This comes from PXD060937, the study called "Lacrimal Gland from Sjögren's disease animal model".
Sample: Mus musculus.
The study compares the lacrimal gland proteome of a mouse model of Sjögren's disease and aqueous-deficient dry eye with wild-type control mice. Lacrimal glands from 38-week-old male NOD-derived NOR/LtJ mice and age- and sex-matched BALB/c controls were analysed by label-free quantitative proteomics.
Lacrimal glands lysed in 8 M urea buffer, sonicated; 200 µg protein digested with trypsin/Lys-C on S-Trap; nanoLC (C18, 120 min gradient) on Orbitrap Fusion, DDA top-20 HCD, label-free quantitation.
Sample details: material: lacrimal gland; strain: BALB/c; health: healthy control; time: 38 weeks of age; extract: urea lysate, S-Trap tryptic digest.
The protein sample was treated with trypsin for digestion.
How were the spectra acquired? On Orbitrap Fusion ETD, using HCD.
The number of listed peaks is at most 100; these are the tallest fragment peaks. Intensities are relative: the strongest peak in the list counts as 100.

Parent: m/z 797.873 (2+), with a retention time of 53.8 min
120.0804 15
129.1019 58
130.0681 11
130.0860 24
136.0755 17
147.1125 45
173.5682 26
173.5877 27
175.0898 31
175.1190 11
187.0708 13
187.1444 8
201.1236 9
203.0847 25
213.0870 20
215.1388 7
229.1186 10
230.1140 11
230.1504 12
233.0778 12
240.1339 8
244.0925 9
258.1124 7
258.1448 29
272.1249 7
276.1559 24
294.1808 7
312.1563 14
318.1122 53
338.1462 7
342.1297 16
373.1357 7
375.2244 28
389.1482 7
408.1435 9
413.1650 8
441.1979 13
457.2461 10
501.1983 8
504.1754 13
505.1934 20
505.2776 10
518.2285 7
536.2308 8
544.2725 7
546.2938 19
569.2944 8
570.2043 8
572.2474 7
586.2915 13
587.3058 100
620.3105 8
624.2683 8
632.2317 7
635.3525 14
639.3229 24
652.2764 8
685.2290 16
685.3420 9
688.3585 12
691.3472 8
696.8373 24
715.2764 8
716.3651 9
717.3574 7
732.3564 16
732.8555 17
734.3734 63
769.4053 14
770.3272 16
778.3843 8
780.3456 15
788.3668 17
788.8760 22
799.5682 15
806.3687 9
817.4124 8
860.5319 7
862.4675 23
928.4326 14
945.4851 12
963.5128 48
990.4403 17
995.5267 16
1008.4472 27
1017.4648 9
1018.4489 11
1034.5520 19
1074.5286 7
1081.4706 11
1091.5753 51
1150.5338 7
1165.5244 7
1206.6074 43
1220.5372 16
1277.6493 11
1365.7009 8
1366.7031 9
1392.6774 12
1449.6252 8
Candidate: MADADGATKFPDVEK
Match confidence: high, 99%
Close rivals: nothing close
Explained intensity: 64%
Bond coverage: 13 of 14
Taxon: Mus musculus
Stretches of unproven order: P11-D12
Identified fragments: 587.3058 [y5], 734.3734 [y6], 129.1019 [y1-18], 318.1122 [b3], 1091.5753 [y10], 963.5128 [y8], 147.1125 [y1], 1206.6074 [y11], 175.0898 [a2], 258.1448 [y2-18], 375.2244 [y3], 1008.4472 [b10], 203.0847 [b2], 276.1559 [y2], 696.8373 [y13(2+)], 130.0860 [y1-17], 639.3229 [y12(2+)], 862.4675 [y7], 788.8760 [prec-18(2+)], 213.0870 [internal-PD], 1034.5520 [y9], 546.2938 [y10(2+)], 990.4403 [b10-18], 732.8555 [y14(2+) 13C], 1220.5372 [b12], 732.3564 [y14(2+)], 120.0804 [immonium F], 312.1563 [internal-PDV], 187.0708 [internal-AD], 504.1754 [b5], 441.1979 [internal-PDVE], 230.1504 [internal-TK], 1392.6774 [y13], 1277.6493 [y12], 230.1140 [internal-GAT], 229.1186 [internal-VE], 244.0925 [internal-ADG], 716.3651 [y6-18], 201.1236 [internal-VE-28], 569.2944 [y5-18], 715.2764 [b8-18], 717.3574 [y6-17], 389.1482 [b4], 373.1357 [internal-ADAD], 632.2317 [b7]